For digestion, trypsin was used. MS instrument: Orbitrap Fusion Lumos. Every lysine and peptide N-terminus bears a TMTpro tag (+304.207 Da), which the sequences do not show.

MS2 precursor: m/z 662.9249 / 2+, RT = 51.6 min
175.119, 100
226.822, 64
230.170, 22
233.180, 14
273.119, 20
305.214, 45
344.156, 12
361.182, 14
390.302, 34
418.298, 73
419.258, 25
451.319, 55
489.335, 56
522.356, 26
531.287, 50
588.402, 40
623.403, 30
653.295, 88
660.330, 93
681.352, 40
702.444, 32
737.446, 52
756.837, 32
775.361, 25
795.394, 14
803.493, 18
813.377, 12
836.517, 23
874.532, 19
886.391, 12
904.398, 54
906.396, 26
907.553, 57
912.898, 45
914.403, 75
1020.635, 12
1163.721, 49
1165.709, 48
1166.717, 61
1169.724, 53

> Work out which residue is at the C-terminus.
Residue: lysine (K).

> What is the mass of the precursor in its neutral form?
1323.835 Da; that is (m/z − 1.00728) times 2.

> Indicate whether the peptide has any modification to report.
No, none to report.

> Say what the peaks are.
y1 +K: 451.32
y2 +A: 522.36
y3 +T: 623.40
y4 +N: 737.45
y5 +V: 836.52
y6 +A: 907.55
b1 +I: 418.30
b2 +A: 489.34
b3 +V: 588.40
b4 +N: 702.44
b5 +T: 803.49
b6 +A: 874.53
a1: 390.30
tag ion: 305.21

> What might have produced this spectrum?
* IAVNTAK [0.99]
Likely co-fragmented peptide: NFDNMREDEGLADR (3+), giving y1 175.12, y3 361.18, y5 531.29, y6 660.33, b3 681.35, y7 775.36, b4 795.39, y8 904.40